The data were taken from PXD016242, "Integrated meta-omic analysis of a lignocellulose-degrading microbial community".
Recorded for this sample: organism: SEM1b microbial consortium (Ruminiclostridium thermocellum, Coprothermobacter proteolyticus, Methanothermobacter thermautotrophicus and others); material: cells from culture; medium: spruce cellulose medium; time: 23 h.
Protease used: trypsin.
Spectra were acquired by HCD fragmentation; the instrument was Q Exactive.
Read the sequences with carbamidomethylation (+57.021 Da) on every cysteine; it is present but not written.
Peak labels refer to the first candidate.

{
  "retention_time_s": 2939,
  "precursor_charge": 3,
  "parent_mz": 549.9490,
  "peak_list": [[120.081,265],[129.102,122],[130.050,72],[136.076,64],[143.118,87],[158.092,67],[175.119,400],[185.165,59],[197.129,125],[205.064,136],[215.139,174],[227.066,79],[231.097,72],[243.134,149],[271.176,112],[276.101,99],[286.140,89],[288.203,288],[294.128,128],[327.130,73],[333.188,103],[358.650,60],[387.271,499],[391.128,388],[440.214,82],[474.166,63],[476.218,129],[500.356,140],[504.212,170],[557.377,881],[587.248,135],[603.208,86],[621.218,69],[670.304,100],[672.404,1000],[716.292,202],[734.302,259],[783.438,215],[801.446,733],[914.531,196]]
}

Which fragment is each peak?
672.404,y6
557.377,y5
801.446,y7
387.271,y3
175.119,y1
391.128,b4
288.203,y2
734.302,b7
783.438,y7-H2O
716.292,b7-H2O
914.531,y8
215.139,IT internal
504.212,b5
243.134,EL internal
500.356,y4
205.064,b2
587.248,b6-H2O
476.218,a5
197.129,IT-H2O internal
271.176,y2-NH3
670.304,b7-CH4SO
276.101,b3
286.140,DGL internal
440.214,b5-CH4SO
327.130,b4-CH4SO
231.097,TE internal
158.092,y1-NH3

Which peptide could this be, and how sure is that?
M[Oxidation]GADITELEDGLVIR (99%)

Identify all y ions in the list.
y1, y2, y3, y4, y5, y6, y7 and y8.

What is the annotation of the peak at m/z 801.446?
m/z 801.446 corresponds to y7, i.e. the last 7 residues (EDGLVIR), charge 1+.

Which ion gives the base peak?
Peak m/z 672.404 -> y6: the last 6 residues (DGLVIR), charge 1+.

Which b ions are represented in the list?
b2, b3, b4, b5 and b7.